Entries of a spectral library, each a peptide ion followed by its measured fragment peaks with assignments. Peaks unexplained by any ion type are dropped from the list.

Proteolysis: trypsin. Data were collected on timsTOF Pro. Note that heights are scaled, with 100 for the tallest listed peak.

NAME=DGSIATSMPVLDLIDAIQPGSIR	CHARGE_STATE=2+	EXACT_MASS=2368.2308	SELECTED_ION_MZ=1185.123
(373.171, 2) b4+
(426.197, 3) b5-H2O+
(444.205, 5) b5+
(527.243, 5) b6-H2O+
(529.306, 46) y5+
(545.256, 3) b6+
(614.275, 11) b7-H2O+
(657.366, 39) y6+
(745.315, 26) b8-H2O+
(763.326, 24) b8+
(770.455, 5) y7+
(841.487, 5) y8+
(956.513, 12) y9+
(1054.514, 2) b11-H2O+
(1055.603, 1) y20++
(1072.540, 3) b11+
(1182.676, 1) y11+
(1410.793, 5) y13+
(1413.703, 5) b14+
(1606.919, 24) y15+
(2369.230, 100) precursor+
Confidence: almost certain